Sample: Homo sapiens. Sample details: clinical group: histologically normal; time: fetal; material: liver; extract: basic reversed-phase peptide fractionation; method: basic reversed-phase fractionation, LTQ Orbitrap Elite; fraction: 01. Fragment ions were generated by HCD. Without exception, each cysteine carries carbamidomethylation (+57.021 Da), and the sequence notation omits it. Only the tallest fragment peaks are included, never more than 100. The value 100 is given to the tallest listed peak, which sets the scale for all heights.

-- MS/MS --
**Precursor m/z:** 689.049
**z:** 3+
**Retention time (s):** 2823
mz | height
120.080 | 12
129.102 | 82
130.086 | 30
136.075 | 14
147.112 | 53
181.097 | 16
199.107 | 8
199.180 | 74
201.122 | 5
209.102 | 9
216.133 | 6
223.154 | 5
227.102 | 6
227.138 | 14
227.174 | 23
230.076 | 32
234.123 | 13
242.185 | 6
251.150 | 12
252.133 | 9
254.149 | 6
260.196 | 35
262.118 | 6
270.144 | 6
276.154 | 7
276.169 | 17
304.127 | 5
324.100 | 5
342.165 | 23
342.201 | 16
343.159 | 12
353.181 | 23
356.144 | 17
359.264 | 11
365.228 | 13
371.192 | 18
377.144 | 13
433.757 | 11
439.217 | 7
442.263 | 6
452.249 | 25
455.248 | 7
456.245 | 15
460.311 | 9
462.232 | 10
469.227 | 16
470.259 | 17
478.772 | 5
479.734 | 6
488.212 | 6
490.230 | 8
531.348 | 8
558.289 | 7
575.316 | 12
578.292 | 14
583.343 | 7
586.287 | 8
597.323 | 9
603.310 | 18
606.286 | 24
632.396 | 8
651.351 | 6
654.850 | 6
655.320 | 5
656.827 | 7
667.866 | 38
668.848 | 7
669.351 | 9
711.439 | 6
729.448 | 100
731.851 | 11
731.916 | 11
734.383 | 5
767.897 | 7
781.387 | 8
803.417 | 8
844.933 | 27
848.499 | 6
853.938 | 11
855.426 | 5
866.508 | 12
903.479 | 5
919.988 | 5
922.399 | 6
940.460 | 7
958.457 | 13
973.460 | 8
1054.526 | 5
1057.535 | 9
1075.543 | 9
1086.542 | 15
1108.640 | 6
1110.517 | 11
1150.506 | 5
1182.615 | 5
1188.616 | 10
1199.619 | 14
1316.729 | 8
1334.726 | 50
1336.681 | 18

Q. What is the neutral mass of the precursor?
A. Multiplying (m/z − 1.00728) by 3 gives a neutral mass of 2064.125 Da.

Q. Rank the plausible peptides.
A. LLDNFKPEELHPTATVLK
Probability: 0.99

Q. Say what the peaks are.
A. y1 at 147.112 | y2 at 260.196 | y3 at 359.264 | y4 at 460.311 | y5 at 531.348 | y6 at 632.396 | y7 at 729.448 | y7²⁺ at 365.228 | y8 at 866.508 | y8²⁺ at 433.757 | y10 at 1108.640 | y12 at 1334.726 | y12²⁺ at 667.866 | y13²⁺ at 731.916 | y16²⁺ at 919.988 | y17³⁺ at 651.351 | b2 at 227.174 | b3 at 342.201 | b4 at 456.245 | b5 at 603.310 | b9 at 1086.542 | b10 at 1199.619 | b11 at 1336.681 | b11²⁺ at 668.848 | b13²⁺ at 767.897 | b14²⁺ at 803.417 | b15²⁺ at 853.938 | b16²⁺ at 903.479 | y1-H2O at 129.102 | y1-NH3 at 130.086 | y2-H2O at 242.185 | y7-H2O at 711.439 | y8-H2O at 848.499 | b4-NH3 at 439.217 | b5-NH3 at 586.287 | b15-H2O²⁺ at 844.933 | a2 at 199.180 | a5 at 575.316 | int(PT-H2O) at 181.097 | int(PT) at 199.107 | int(TV) at 201.122 | int(LH-CO) at 223.154 | int(PE) at 227.102 | int(DN) at 230.076 | int(NF-CO) at 234.123 | int(LH) at 251.150 | int(PTA-H2O) at 252.133 | int(NF) at 262.118 | int(PTA) at 270.144 | int(FK) at 276.169 | int(LDN) at 343.159 | int(PEE) at 356.144 | int(PTAT) at 371.192 | int(DNF) at 377.144 | int(PEEL) at 469.227 | int(PTATV) at 470.259 | int(LDNF) at 490.230 | int(PTATVL) at 583.343 | int(PEELH) at 606.286 | immonium F at 120.080 | b11²⁺+i at 669.351